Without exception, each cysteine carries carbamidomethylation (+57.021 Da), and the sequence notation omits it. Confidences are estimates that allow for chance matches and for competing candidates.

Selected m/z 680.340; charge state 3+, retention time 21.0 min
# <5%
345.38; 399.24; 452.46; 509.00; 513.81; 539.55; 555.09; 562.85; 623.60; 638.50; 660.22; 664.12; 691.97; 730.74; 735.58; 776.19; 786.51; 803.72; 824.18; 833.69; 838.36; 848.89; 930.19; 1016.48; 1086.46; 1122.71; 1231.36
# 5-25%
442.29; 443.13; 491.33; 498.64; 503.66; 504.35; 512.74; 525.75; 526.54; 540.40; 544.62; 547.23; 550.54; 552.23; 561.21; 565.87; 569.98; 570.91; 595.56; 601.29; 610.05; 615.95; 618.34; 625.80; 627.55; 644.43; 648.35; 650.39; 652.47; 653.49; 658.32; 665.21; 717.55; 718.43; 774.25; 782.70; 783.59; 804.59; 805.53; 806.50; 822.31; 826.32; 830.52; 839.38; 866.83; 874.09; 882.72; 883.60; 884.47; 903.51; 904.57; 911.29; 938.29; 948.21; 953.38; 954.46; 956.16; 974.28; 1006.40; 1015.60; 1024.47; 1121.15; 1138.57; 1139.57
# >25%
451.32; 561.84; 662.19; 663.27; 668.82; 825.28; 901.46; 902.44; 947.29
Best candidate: AFGDRDYKANPSGGQLSQK
Match confidence: 0.99
Calculated mass: 2037.9868 Da
Bonds covered: 10 of 18
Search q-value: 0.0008
Protein's organism: Trypanosoma brucei
Stretches of unproven order: A1-F2, G3-D4, D6-Y7, S12-L16, S17-Q18
Fragment matches:
451.32 y9 2+
512.74 b9 2+
547.23 b5
550.54 y15 3+
561.21 b10-NH3 2+ or b10-H2O 2+
569.98 b10 2+
618.34 b11 2+
662.19 b6 or b12 2+
825.28 b7
826.32 b7 M+1
839.38 b16 2+
901.46 y9
902.44 y9 M+1
911.29 y17 2+
947.29 b18 2+
953.38 b8
954.46 b8 M+1
1006.40 b9-H2O
1024.47 b9
1086.46 y11
1138.57 b10

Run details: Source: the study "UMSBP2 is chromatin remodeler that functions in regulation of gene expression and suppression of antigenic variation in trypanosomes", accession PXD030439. In terms of species, the sample is from Trypanosoma brucei. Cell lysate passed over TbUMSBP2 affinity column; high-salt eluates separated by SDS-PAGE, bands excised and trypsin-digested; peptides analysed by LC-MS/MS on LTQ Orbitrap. The sample: material: cell lysate; treatment: affinity pull-down with TbUMSBP2 bait; extract: high-salt eluate, SDS-PAGE gel band, tryptic digest. The protease used was trypsin. The instrument was LTQ Orbitrap, and the fragmentation method was CID. Expect fragment mass errors of up to 0.5 m/z.